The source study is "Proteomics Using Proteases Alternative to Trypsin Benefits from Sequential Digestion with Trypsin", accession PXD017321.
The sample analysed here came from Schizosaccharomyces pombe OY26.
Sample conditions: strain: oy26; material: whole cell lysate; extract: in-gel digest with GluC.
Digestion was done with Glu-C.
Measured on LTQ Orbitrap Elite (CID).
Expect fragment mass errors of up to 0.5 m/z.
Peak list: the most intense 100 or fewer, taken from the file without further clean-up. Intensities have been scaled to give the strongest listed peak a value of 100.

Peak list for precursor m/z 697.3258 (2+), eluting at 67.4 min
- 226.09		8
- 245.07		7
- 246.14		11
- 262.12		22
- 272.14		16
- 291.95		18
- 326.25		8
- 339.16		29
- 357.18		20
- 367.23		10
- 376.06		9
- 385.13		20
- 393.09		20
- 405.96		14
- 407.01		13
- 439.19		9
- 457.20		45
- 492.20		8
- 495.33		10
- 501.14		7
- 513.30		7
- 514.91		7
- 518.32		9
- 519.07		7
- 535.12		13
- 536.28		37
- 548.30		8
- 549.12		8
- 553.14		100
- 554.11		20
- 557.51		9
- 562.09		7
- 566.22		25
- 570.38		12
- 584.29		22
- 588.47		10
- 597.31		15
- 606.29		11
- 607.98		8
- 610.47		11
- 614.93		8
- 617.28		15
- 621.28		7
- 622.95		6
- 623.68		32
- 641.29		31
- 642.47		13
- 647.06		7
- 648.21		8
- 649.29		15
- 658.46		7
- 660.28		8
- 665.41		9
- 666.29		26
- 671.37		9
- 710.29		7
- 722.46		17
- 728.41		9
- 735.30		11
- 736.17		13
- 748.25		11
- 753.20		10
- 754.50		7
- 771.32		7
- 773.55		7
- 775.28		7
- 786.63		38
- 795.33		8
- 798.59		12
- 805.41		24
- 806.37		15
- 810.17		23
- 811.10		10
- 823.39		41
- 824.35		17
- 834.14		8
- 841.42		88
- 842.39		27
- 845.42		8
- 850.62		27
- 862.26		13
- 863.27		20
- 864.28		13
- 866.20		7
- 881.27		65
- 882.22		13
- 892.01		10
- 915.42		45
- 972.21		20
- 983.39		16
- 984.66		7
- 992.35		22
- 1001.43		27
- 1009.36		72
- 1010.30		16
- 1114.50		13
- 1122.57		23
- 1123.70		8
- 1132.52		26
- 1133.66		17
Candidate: EAAIKAGSIC[+57.0215]MNE
P(correct): 99%
Chemical formula: C56H96N16O21S2; Theoretical neutral mass: 1392.6377 Da; Error: -0.5 ppm; Intensity explained: 56%; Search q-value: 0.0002; Residues the ladder does not order: E1-A2, N12-E13
Peak annotations:
ion	m/z
y4	553.14
b9	841.42
y9	1009.36
y8	881.27
b9-H2O	823.39
b12++ or y12-H2O++	623.68
b7	641.29
b9 iso1	842.39
b10	1001.43
b11	1132.52
y5	666.29
y10	1122.57
y7	810.17
b6	584.29
y9-NH3	992.35
y2	262.12
y4 iso1	554.11
b4	385.13
a4	357.18
y3	393.09
y8-H2O	863.27
b11 iso1	1133.66
y9 iso1	1010.30
b10-H2O	983.39
b3	272.14
y11++	597.31
b11-H2O	1114.50
y8 iso1	882.22
y6-NH3	736.17
b7 iso1	642.47
y4-H2O	535.12
b4-H2O	367.23
b5-H2O	495.33
y7 iso1	811.10
y6	753.20
b8	728.41
y3-NH3	376.06
y10 iso1	1123.70
y5-H2O	648.21
b5	513.30
y2-NH3	245.07
b8-H2O	710.29